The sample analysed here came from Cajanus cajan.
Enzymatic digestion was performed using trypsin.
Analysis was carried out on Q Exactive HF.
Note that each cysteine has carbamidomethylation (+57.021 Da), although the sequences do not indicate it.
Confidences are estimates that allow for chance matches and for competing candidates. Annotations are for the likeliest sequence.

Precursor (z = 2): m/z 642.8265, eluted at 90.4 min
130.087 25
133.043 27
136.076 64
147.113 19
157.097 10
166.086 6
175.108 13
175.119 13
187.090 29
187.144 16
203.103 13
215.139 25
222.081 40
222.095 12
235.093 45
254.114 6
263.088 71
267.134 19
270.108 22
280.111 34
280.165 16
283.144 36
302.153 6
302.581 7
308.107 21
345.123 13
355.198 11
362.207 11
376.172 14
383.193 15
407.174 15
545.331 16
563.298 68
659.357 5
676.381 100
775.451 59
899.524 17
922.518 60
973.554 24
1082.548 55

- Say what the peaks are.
  676.381: y6; 563.298: y5; 922.518: y8; 775.451: y7; 1082.548: y9; 133.043: Imm-C(cam); 407.174: int. CFV; 175.119: y1; 175.108: a2; 203.103: b2; 345.123: b3-18; 302.153: int. LGM; 659.357: y6-17

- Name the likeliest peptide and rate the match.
  TTCFVLGMLSR (prob. 0.99)

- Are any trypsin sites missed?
  None were missed.